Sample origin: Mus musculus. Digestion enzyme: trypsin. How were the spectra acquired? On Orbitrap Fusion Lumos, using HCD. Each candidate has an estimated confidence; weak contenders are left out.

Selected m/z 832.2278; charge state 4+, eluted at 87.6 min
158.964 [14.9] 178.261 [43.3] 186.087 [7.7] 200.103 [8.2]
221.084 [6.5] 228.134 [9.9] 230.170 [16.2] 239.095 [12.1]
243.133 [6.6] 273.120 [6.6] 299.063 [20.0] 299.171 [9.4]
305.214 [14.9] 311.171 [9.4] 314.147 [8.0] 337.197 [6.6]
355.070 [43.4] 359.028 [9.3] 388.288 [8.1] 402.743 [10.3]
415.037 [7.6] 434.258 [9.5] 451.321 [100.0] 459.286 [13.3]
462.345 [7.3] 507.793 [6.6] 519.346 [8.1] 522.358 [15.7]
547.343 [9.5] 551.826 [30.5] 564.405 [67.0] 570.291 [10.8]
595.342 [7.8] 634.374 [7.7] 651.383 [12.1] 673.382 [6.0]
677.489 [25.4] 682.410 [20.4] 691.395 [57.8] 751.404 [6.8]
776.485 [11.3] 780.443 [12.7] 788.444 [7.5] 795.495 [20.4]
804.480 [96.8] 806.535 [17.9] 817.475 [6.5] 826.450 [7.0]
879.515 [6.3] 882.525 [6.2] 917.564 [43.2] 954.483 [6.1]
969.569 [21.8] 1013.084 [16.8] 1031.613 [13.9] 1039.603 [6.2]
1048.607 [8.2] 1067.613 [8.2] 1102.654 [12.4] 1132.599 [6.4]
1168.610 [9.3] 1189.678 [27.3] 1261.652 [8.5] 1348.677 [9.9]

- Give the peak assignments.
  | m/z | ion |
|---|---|
| 451.321 | y(1)+ |
| 804.480 | b(5)+ |
| 564.405 | y(2)+ |
| 691.395 | b(4)+ |
| 917.564 | b(6)+ |
| 677.489 | y(3)+ |
| 969.569 | y(11)++ |
| 806.535 | y(4)+ |
| 1013.084 | y(12)++ |
| 305.214 | intact tag |
| 1031.613 | b(7)+ |
| 1102.654 | b(8)+ |
| 776.485 | a(5)+ |
| 228.134 | internal IN |
| 547.343 | b(2)+ |
| 434.258 | b(1)+ |
| 299.171 | internal INA |
| 1048.607 | y(13)++ |
| 200.103 | internal AQ |
| 519.346 | a(2)+ |
| 314.147 | internal NAQ |
| 634.374 | b(3)+ |
| 186.087 | internal NA |
| 788.444 | internal PK(+304.21)EE |
| 243.133 | internal LE |
| 1039.603 | y(13)-H2O++ |
| 673.382 | b(4)-H2O+ |

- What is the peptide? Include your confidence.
  (+304.21)-EISGIINAQASPK(+304.21)EEC(+57.02)ALEIIK(+304.21) [99%]

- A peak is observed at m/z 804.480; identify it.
  It is b(5)+ at m/z 804.480: the first 5 residues (EISGI), charge 1+.